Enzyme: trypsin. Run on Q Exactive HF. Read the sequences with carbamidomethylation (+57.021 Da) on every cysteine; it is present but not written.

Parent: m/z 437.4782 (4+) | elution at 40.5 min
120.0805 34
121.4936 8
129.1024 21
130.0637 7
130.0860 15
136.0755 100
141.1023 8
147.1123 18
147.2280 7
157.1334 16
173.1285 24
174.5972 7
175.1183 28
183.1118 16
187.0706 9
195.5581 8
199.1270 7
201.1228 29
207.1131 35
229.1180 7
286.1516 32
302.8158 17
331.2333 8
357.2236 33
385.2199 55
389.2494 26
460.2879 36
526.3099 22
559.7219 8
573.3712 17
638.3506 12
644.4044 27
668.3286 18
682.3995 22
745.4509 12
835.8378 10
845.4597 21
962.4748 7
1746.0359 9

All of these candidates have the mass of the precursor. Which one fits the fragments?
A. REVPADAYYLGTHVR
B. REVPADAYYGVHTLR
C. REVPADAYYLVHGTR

Choice B, REVPADAYYGVHTLR. b and y ions with a match: 6 for A, 8 for B and 6 for C.

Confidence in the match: 0.99
Assignments: 136.0755 = Y immonium, 175.1183 = y1, 187.0706 = int. AD, 201.1228 = int. EV-CO, 229.1180 = int. EV, 286.1516 = b2, 357.2236 = a3, 385.2199 = b3, 389.2494 = y3, 526.3099 = y4, 668.3286 = b6, 682.3995 = y6, 845.4597 = y7